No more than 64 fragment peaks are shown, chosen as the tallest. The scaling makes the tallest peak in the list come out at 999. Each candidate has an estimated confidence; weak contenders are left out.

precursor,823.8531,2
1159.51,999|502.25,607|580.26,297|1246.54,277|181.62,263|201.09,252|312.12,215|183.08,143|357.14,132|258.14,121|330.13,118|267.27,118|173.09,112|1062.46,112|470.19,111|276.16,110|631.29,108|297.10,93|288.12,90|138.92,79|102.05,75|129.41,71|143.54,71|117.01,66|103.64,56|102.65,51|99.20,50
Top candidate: EAEASPSGDTAEPEEK (99%)
Monoisotopic mass: 1645.6955 Da
Mass error: -2.3 ppm
Share of listed intensity explained: 79%
Bonds covered: 8 of 15
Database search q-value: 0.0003
Observed mass: 1645.692 Da
Peak labels: 102.05 = a1; 173.09 = a2; 183.08 = b2-H2O; 201.09 = b2; 258.14 = y2-H2O; 276.16 = y2; 312.12 = b3-H2O; 330.13 = b3; 357.14 = internal-PSGD; 470.19 = b5-H2O; 502.25 = y4; 580.26 = y11^2; 631.29 = y5; 1062.46 = y10; 1159.51 = y11; 1246.54 = y12

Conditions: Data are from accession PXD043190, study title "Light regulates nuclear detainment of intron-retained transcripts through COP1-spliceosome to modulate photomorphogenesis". The sample comes from Arabidopsis thaliana. Recorded for this sample: genotype: DCS2 overexpression (YFP tag); treatment: immunoprecipitation bait DCS2 (YFP tag). Digestion: trypsin. Fragmentation: HCD; instrument: Orbitrap Fusion.